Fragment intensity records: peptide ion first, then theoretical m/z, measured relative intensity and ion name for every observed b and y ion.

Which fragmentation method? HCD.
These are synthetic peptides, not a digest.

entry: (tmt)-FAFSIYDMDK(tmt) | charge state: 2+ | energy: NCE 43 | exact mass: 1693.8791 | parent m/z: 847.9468
mass/charge | height | Annotation
376.276 | 100 | y1
377.239 | 93 | b1
448.276 | 82 | b2
491.303 | 17 | y2
595.344 | 49 | b3
622.343 | 39 | y3
682.376 | 68 | b4
737.370 | 15 | y4
795.460 | 15 | b5
900.433 | 18 | y5
958.524 | 5 | b6
1013.518 | 6 | y6
1073.551 | 17 | b7
1100.550 | 8 | y7
1247.618 | 4 | y8
1318.655 | 3 | y9
1319.618 | 7 | b9
$$$$

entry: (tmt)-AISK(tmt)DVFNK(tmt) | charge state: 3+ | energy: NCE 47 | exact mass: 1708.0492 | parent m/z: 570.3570
mass/charge | height | Annotation
301.207 | 100 | b1
376.276 | 43 | y1
414.291 | 31 | b2
429.794 | 2 | b4++
487.308 | 36 | b5++
490.319 | 22 | y2
501.323 | 12 | b3
536.842 | 4 | b6++
610.376 | 1 | b7++
637.387 | 15 | y3
648.390 | 2 | y7++
704.932 | 1 | y8++
736.456 | 11 | y4
851.482 | 6 | y5
973.608 | 4 | b5
$$$$

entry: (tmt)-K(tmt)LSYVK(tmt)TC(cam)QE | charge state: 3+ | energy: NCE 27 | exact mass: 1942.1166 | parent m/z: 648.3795
mass/charge | height | Annotation
148.060 | 11 | y1
276.119 | 31 | y2
294.218 | 42 | b1++
350.760 | 47 | b2++
394.276 | 83 | b3++
436.150 | 19 | y3
475.807 | 75 | b4++
525.342 | 86 | b5++
537.197 | 19 | y4
587.428 | 14 | b1
703.971 | 100 | b6++
754.494 | 36 | b7++
834.510 | 36 | b8++
993.524 | 28 | y6
1156.587 | 14 | y7
1243.619 | 17 | y8
$$$$

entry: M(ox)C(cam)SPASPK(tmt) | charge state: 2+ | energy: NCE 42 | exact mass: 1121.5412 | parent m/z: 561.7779
mass/charge | height | Annotation
308.073 | 52 | b2
316.202 | 2 | y4++
364.729 | 3 | y5++
376.276 | 26 | y1
395.105 | 15 | b3
473.328 | 100 | y2
560.361 | 36 | y3
631.398 | 14 | y4
728.450 | 47 | y5
815.482 | 11 | y6
$$$$

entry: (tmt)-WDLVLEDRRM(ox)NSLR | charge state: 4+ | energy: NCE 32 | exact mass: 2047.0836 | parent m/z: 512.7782
mass/charge | height | Annotation
175.119 | 17 | y1
316.843 | 100 | y7+++
355.186 | 30 | y8+++
416.250 | 3 | b1
471.600 | 10 | b9+++
474.761 | 7 | y7++
489.278 | 10 | y4
506.612 | 27 | y12+++
531.276 | 97 | b2
532.275 | 27 | y8++
625.331 | 10 | b13+++
636.313 | 3 | y5
644.361 | 80 | b3
653.338 | 7 | y10++
743.429 | 37 | b4
856.513 | 7 | b5
985.556 | 13 | b6
1100.583 | 40 | b7
$$$$

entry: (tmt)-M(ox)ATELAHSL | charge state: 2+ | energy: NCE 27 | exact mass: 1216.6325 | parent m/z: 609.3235
mass/charge | height | Annotation
110.071 | 46 | imm H
219.134 | 5 | y2
356.193 | 36 | y3
377.206 | 2 | b1
427.230 | 7 | y4
448.243 | 1 | b2
500.260 | 100 | b7++
540.314 | 4 | y5
543.776 | 88 | b8++
549.290 | 2 | b3
678.333 | 13 | b4
791.417 | 14 | b5
862.454 | 66 | b6
999.513 | 2 | b7
$$$$

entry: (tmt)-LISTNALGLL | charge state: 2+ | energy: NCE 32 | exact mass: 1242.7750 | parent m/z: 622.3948
mass/charge | height | Annotation
132.102 | 9 | y1
245.186 | 19 | y2
302.207 | 3 | y3
343.254 | 5 | b1
456.338 | 18 | b2
543.370 | 9 | b3
644.418 | 8 | b4
701.419 | 2 | y7
758.461 | 41 | b5
829.498 | 100 | b6
942.582 | 27 | b7
999.604 | 89 | b8
1112.688 | 3 | b9
$$$$

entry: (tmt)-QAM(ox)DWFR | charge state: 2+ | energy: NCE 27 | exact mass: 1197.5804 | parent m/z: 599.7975
mass/charge | height | Annotation
175.119 | 27 | y1
322.187 | 3 | y2
358.229 | 13 | b1
429.266 | 4 | b2
508.267 | 100 | y3
576.301 | 3 | b3
623.294 | 3 | y4
691.328 | 47 | b4
841.366 | 4 | y6
877.408 | 8 | b5
1024.476 | 5 | b6
$$$$

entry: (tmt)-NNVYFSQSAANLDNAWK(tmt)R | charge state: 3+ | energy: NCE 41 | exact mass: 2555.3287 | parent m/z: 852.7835
mass/charge | height | Annotation
175.119 | 36 | y1
266.692 | 2 | y2++
344.213 | 42 | b1
395.250 | 6 | y4++
452.272 | 47 | y5++
458.256 | 100 | b2
532.377 | 7 | y2
557.324 | 96 | b3
566.327 | 3 | y7++
658.867 | 4 | y9++
694.386 | 4 | y10++
718.456 | 5 | y3
720.388 | 82 | b4
737.902 | 3 | y11++
789.493 | 4 | y4
801.931 | 2 | y12++
845.447 | 4 | y13++
867.456 | 30 | b5
903.536 | 29 | y5
918.981 | 3 | y14++
954.488 | 14 | b6
1018.563 | 9 | y6
1082.547 | 6 | b7
1131.647 | 4 | y7
1169.579 | 2 | b8
1245.690 | 5 | y8
1316.727 | 7 | y9
1474.796 | 3 | y11
1689.887 | 2 | y13
$$$$

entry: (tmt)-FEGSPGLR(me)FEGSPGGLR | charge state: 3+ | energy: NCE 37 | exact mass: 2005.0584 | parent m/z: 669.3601
mass/charge | height | Annotation
175.119 | 100 | y1
250.153 | 6 | y5++
288.203 | 3 | y2
345.224 | 4 | y3
377.239 | 39 | b1
386.701 | 3 | y8++
402.246 | 6 | y4
460.235 | 2 | y9++
499.299 | 35 | y5
506.281 | 39 | b2
544.309 | 13 | b8++
545.294 | 7 | y10++
563.303 | 21 | b3
586.331 | 10 | y6
601.836 | 3 | y11++
617.843 | 4 | b9++
630.346 | 5 | y12++
643.352 | 79 | y7
650.335 | 100 | b4
678.873 | 29 | y13++
682.364 | 27 | b10++
710.875 | 13 | b11++
722.389 | 8 | y14++
750.900 | 80 | y15++
754.391 | 64 | b12++
772.395 | 47 | y8
804.409 | 76 | b6
815.421 | 30 | y16++
831.428 | 18 | b14++
859.939 | 79 | b15++
916.481 | 39 | b16++
917.493 | 69 | b7
919.463 | 64 | y9
1661.849 | 3 | b14
$$$$

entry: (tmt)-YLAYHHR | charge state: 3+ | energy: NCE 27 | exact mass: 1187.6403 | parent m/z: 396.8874
mass/charge | height | Annotation
175.119 | 72 | y1
225.122 | 67 | y3++
306.654 | 16 | y4++
312.178 | 72 | y2
393.234 | 40 | b1
439.242 | 10 | b5++
449.237 | 77 | y3
506.318 | 53 | b2
507.772 | 13 | b6++
577.355 | 100 | b3
612.300 | 21 | y4
683.337 | 12 | y5
740.418 | 57 | b4
877.477 | 11 | b5
$$$$

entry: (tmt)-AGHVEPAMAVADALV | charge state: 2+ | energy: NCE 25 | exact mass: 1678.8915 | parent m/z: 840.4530
mass/charge | height | Annotation
231.170 | 2 | y2
446.248 | 2 | b7++
511.768 | 8 | b8++
547.287 | 34 | b9++
594.356 | 2 | b4
596.821 | 34 | b10++
632.339 | 19 | b11++
689.853 | 100 | b12++
690.353 | 41 | y14++
723.399 | 10 | b5
725.372 | 95 | b13++
781.914 | 17 | b14++
891.489 | 2 | b7
957.507 | 1 | y10
1022.529 | 3 | b8
1093.566 | 3 | b9
1192.635 | 4 | b10
1263.672 | 1 | b11
1449.736 | 1 | b13
$$$$

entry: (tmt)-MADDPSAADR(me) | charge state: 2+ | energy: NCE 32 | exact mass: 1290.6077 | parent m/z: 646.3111
mass/charge | height | Annotation
189.135 | 51 | y1
304.162 | 1 | y2
361.211 | 11 | b1
375.199 | 1 | y3
432.248 | 5 | b2
547.275 | 21 | b3
630.321 | 100 | y6
662.302 | 84 | b4
745.348 | 10 | y7
846.386 | 2 | b6
860.374 | 2 | y8
917.424 | 2 | b7
931.412 | 3 | y9
988.461 | 1 | b8
1103.488 | 3 | b9
$$$$